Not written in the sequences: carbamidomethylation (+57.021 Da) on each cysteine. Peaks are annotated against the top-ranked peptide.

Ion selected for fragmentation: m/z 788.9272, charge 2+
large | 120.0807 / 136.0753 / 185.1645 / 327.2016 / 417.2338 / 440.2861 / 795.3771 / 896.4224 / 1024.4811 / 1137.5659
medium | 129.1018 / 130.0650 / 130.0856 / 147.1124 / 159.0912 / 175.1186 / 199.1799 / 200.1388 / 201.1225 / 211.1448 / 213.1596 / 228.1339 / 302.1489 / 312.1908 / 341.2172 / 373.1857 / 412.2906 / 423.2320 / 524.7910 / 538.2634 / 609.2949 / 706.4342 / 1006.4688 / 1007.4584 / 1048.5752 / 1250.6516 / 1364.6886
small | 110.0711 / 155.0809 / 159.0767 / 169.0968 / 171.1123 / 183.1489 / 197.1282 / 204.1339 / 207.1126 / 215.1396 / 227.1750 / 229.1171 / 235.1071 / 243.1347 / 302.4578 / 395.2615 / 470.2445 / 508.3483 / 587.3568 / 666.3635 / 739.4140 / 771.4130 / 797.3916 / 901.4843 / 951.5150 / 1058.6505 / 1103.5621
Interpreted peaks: 175.1186 is y_1 +R, 423.2320 is y_3 +TF, 538.2634 is y_4 +D, 609.2949 is y_5 +A, 795.3771 is y_6 +W, 896.4224 is y_7 +T, 1024.4811 is y_8 +Q, 1137.5659 is y_9 +I, 1250.6516 is y_10 +L, 1364.6886 is y_11 +N, 213.1596 is b_2 +VL, 327.2016 is b_3 +N, 440.2861 is b_4 +L, 1006.4688 is y_8-H2O, 1007.4584 is y_8-NH3, 185.1645 is a_2, 412.2906 is a_4, 199.1799 is LI-CO internal, 200.1388 is LN-CO internal, 227.1750 is LI internal, 228.1339 is LN internal, 341.2172 is LNL internal, 120.0807 is imm F, 159.0912 is imm W
Possible peptides:
- VLNLIQTWADTFR [0.99]
Modified residues: none
Monoisotopic mass: 1575.8409 Da
Precursor mass error: -0.7 ppm
Bond coverage: 10 of 12
Measured neutral mass: 1575.840 Da
Order taken from the database: V1-L2, T11-F12

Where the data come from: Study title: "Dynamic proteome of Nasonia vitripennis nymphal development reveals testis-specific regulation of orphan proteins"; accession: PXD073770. The sample originates from Nasonia vitripennis. Proteins were proteolysed with trypsin. Tandem mass spectra were obtained on Q Exactive HF.